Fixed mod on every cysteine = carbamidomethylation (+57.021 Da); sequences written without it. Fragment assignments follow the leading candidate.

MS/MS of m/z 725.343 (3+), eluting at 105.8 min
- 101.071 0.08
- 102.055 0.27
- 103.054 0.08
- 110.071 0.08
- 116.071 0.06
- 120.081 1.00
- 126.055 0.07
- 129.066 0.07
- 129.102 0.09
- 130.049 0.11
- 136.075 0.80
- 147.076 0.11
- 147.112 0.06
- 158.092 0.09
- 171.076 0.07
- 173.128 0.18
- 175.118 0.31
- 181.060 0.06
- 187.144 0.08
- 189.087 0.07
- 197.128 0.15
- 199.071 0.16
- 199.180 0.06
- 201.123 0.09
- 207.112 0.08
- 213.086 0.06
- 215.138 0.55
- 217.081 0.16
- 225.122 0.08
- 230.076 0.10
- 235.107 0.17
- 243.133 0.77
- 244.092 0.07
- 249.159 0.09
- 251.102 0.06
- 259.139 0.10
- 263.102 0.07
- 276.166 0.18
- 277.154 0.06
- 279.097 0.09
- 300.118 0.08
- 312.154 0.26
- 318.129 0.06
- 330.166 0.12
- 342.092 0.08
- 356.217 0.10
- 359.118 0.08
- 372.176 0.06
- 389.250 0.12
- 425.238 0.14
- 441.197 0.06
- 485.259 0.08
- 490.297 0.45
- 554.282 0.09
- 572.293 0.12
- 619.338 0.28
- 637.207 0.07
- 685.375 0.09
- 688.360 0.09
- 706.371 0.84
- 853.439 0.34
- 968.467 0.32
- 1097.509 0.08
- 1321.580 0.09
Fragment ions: 175.118 -> y1 | 276.166 -> y2 | 389.250 -> y3 | 490.297 -> y4 | 619.338 -> y5 | 706.371 -> y6 | 853.439 -> y7 | 968.467 -> y8 | 1097.509 -> y9 | 243.133 -> b2 | 356.217 -> b3 | 485.259 -> b4 | 572.293 -> b5 | 685.375 -> b6 | 1321.580 -> b11 | 158.092 -> y1-17 | 259.139 -> y2-17 | 688.360 -> y6-18 | 225.122 -> b2-18 | 554.282 -> b5-18 | 215.138 -> a2 | 173.128 -> int(SL-28) | 189.087 -> int(ES-28) | 199.071 -> int(ES-18) | 201.123 -> int(SL) | 207.112 -> int(FS-28) | 217.081 -> int(ES) | 230.076 -> int(DN) | 235.107 -> int(FS) | 244.092 -> int(NE) | 249.159 -> int(LY-28) | 251.102 -> int(YD-28) | 263.102 -> int(DF) | 277.154 -> int(LY) | 279.097 -> int(YD) | 300.118 -> int(SET-18) | 312.154 -> int(IES-18) | 318.129 -> int(SET) | 330.166 -> int(IES) | 359.118 -> int(DNE) | 372.176 -> int(EIE) | 102.055 -> E immonium | 120.081 -> F immonium | 136.075 -> Y immonium
Best candidate: LEIESLYDNEDFSETLTR, probability 99%
Mods: none
Elemental formula: C94H144N22O37
Theoretical neutral mass: 2173.0063 Da
Matched intensity: 85%
Protein: Endoplasmic reticulum chaperone BIP (Bm13661, A0A0H5S5G0)
Residues: 321-338
Species: Brugia malayi
Residues whose order the peaks leave open: L1-E2, Y7-N9

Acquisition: The material is from Brugia malayi. Recorded for this sample: material: microfilariae; time: microfilariae; treatment: PNGase F deglycosylation in 18O water; extract: total tryptic peptides (no enrichment). Proteolysis was carried out with trypsin. Measured on Q Exactive (HCD).